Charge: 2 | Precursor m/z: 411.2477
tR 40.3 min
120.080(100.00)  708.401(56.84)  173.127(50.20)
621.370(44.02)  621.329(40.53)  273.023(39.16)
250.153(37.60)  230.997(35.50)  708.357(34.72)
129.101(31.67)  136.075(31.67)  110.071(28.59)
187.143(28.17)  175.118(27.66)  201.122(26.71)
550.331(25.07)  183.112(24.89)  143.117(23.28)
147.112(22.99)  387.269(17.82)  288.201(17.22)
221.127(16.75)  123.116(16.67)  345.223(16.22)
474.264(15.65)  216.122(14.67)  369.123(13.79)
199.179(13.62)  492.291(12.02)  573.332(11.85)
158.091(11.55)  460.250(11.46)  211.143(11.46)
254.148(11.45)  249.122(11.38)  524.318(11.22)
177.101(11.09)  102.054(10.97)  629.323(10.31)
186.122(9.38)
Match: LSAYVLR, 50%; else LSAYVIR, 50%
Annotated peaks, taking the likeliest candidate: 708.40 y6, 173.13 a2, 621.37 y5, 136.08 immonium Y, 175.12 y1, 201.12 b2, 550.33 y4, 183.11 b2-H2O, 387.27 y3, 288.20 y2, 158.09 y1-NH3, 254.15 b3-H2O

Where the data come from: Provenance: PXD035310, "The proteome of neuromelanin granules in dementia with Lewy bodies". The sample derives from Homo sapiens. The proteins were cleaved with trypsin. Fragmentation by HCD; spectra measured on Orbitrap Fusion Lumos.